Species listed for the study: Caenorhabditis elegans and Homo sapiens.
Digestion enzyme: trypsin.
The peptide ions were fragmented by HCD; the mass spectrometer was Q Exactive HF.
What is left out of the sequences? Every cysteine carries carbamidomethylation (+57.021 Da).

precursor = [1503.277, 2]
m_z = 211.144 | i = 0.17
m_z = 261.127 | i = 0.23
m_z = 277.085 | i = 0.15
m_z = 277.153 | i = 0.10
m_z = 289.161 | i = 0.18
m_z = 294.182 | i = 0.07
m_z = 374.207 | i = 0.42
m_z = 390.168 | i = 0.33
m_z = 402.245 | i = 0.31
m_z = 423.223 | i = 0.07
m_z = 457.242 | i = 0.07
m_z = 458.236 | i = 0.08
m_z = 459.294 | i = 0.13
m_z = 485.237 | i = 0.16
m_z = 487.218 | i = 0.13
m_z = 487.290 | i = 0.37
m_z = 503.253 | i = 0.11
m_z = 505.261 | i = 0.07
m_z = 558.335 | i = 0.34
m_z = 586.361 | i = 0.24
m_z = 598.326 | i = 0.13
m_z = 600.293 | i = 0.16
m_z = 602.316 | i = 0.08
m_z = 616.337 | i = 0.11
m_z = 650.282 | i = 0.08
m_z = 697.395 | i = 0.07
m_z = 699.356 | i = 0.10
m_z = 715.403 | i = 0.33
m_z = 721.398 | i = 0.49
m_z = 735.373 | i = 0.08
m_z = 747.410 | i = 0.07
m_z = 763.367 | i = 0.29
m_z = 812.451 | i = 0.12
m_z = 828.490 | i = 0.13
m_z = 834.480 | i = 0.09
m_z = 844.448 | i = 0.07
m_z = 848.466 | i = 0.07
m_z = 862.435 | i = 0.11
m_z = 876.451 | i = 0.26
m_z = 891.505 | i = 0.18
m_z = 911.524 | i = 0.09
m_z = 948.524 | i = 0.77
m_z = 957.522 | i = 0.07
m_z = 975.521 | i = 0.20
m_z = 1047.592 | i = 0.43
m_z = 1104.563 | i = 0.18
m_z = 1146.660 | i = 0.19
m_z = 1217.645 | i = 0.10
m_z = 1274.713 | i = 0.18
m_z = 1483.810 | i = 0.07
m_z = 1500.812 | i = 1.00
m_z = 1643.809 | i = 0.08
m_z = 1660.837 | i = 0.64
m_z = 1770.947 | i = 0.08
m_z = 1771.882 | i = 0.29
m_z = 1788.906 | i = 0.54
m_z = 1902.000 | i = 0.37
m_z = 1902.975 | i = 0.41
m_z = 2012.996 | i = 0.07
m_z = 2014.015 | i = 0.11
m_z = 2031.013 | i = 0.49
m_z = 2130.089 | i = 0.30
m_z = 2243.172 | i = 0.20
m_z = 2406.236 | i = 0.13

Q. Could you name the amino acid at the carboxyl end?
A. Arginine, R.

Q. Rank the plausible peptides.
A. LM[Oxidation]EPIYLVEIQCPEQVVGGIYGVLNR
How sure: 99%

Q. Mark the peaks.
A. 211.144 int(PI); 261.127 b(2); 277.085 int(M[Oxidation]E); 277.153 int(IY); 289.161 y(2); 374.207 int(PIY); 390.168 b(3); 402.245 y(3); 423.223 b(4)-CH4SO; 487.218 b(4); 487.290 int(PIYL); 503.253 int(EPIY); 505.261 int(YLVE); 558.335 y(5); 586.361 int(PIYLV); 715.403 int(PIYLVE); 721.398 y(6); 735.373 a(6); 763.367 b(6); 812.451 b(7)-CH4SO; 834.480 y(7); 876.451 b(7); 891.505 y(8); 911.524 b(8)-CH4SO; 948.524 y(9); 975.521 b(8); 1047.592 y(10); 1104.563 b(9); 1146.660 y(11); 1217.645 b(10); 1274.713 y(12); 1500.812 y(14); 1643.809 y(15)-NH3; 1660.837 y(15); 1771.882 y(16)-NH3; 1788.906 y(16); 1902.000 y(17); 2014.015 y(18)-NH3; 2031.013 y(18); 2130.089 y(19); 2243.172 y(20); 2406.236 y(21)

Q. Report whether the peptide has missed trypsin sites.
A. No.

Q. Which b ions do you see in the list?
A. b2, b3, b4, b6, b7, b8, b9 and b10.